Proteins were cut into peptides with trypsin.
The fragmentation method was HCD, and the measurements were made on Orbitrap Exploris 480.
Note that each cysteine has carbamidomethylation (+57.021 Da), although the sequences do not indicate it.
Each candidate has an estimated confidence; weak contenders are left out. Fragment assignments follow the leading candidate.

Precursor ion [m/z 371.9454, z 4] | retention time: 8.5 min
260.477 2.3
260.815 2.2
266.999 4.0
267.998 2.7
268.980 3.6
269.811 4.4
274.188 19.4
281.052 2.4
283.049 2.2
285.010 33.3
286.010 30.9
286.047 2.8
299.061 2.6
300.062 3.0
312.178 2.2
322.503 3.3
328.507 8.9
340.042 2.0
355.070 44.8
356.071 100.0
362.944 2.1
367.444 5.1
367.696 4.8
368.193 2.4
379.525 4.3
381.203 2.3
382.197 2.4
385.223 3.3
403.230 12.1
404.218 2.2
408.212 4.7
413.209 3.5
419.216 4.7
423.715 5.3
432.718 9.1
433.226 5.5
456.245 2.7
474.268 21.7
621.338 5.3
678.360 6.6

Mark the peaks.
269.811 is b7³⁺; 274.188 is y2; 367.444 is parent-H2O⁴⁺; 367.696 is parent-H2O⁴⁺+i; 385.223 is y3-H2O; 403.230 is y3; 408.212 is y7²⁺; 419.216 is y11³⁺; 423.715 is b8-H2O²⁺; 432.718 is b8²⁺; 474.268 is y4; 621.338 is y5; 678.360 is y6

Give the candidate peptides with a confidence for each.
TKTHTTHGFAEVR (very high)

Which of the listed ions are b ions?
b7 and b8.

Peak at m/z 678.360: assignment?
The annotation at m/z 678.360 is y6, which stands for the last 6 residues (GFAEVR), charge 1+.